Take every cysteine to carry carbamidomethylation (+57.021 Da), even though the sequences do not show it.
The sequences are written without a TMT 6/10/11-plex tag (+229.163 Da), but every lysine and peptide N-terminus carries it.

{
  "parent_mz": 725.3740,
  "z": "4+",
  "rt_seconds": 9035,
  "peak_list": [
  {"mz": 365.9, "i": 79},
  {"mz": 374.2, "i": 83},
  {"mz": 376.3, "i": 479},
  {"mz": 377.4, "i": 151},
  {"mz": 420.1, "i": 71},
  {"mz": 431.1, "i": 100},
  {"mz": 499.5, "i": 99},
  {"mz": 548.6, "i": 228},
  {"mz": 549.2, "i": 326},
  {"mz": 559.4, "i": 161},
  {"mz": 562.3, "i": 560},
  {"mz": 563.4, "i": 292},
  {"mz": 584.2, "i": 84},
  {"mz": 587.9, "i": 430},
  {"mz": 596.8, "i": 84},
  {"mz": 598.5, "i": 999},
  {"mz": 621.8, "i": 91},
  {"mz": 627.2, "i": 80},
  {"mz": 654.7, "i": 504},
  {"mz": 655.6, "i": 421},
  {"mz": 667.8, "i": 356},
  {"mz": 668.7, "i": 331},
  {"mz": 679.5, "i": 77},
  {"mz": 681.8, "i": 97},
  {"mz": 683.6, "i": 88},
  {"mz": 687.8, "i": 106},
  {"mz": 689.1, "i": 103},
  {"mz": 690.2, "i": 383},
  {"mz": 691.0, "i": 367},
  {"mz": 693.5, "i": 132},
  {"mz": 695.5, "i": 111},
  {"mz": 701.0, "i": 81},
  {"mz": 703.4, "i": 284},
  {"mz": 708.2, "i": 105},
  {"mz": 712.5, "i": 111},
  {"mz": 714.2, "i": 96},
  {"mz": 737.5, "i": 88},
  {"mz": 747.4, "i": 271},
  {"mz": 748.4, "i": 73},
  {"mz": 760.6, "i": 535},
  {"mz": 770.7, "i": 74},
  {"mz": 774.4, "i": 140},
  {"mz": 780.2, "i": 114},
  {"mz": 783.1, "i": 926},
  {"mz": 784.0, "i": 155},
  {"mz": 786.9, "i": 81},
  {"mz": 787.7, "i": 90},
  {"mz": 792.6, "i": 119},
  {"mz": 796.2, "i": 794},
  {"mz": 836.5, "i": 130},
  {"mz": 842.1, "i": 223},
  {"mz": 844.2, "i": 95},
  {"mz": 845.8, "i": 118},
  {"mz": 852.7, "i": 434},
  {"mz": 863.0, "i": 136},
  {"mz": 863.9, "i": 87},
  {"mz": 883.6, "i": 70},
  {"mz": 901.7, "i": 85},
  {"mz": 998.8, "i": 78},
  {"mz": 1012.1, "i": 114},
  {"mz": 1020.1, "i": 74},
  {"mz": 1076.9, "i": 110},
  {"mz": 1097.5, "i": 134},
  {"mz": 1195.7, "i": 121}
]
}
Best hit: EFTEFGGVVLANACGPCIGQWK
How sure: confident
Mods: only the fixed ones; Chemical formula: C125[13C]8H202N30[15N]2O36S2; Precursor mass error: +2.0 ppm; Intensity explained: 47%; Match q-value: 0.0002; Order taken from the database: E1-F5, G6-V9, P16-C17, G19-Q20
Ions assigned: y4++ = 374.2; y1 = 376.3; y1 iso1 = 377.4; y7++ = 559.4; y2 = 562.3; y8++ = 587.9; y9++ = 667.8; y3 or b11++ = 690.2; y10++ = 703.4; y4 = 747.4; y4 iso1 = 748.4; y11++ = 760.6; b13++ = 783.1; y12++ = 796.2; y13++ = 852.7; b14++ = 863.0; b5 = 883.6; b17++ = 1020.1; b18++ = 1076.9; b9 = 1195.7

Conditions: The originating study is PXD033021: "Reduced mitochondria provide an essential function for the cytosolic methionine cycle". organism=Paratrimastix pyriformis. Peptides were generated by digestion with trypsin. Fragmentation was carried out by CID, with Orbitrap Fusion as the instrument. Fragments were measured at unit resolution, so match them within 0.5 m/z.